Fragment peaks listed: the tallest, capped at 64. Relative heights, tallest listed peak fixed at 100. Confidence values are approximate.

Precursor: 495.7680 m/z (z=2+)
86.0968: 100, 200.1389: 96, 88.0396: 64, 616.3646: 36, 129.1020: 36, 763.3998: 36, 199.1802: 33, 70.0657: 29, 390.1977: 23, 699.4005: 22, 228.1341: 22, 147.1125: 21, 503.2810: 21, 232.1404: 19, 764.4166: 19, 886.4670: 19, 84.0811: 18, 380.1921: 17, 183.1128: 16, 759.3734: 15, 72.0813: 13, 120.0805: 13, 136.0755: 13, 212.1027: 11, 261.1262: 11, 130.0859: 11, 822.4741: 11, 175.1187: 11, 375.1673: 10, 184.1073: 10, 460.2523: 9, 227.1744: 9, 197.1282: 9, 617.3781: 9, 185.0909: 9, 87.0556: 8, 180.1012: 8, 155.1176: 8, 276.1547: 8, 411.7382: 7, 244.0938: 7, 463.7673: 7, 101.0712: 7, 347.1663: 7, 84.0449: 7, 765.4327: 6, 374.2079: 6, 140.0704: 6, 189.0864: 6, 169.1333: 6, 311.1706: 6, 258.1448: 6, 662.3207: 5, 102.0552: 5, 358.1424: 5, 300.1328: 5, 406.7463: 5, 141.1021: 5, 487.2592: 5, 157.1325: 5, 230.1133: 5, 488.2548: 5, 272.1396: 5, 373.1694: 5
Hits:
1. NLM[Oxidation]LLNEK - secure, 99%
Chemical formula: C42H75N11O14S
Share of listed intensity explained: 58%
Bonds covered: 6 of 7
Taxon: Nasonia vitripennis
Fragment assignments:
ion	m/z
immonium E-H2O	84.0449
immonium K-NH3	84.0811
immonium L/I	86.0968
a1	87.0556
immonium E	102.0552
y1-H2O	129.1020
y1-NH3	130.0859
y1	147.1125
internal-LL-CO	199.1802
a2	200.1389
internal-LL	227.1744
b2	228.1341
internal-NE	244.0938
y2-H2O	258.1448
internal-LM[Oxidation]	261.1262
y2	276.1547
b3-CH4SO	311.1706
b3-NH3	358.1424
y3-NH3	373.1694
internal-LM[Oxidation]L	374.2079
b3	375.1673
y3	390.1977
parent-CH4SO++	463.7673
b4	488.2548
y4	503.2810
y5	616.3646
y6-CH4SO	699.4005
y6	763.3998

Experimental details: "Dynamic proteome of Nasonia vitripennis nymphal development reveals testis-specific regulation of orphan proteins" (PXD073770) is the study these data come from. The sample derives from Nasonia vitripennis. Protease used: trypsin. The experiment used Q Exactive HF as its mass spectrometer.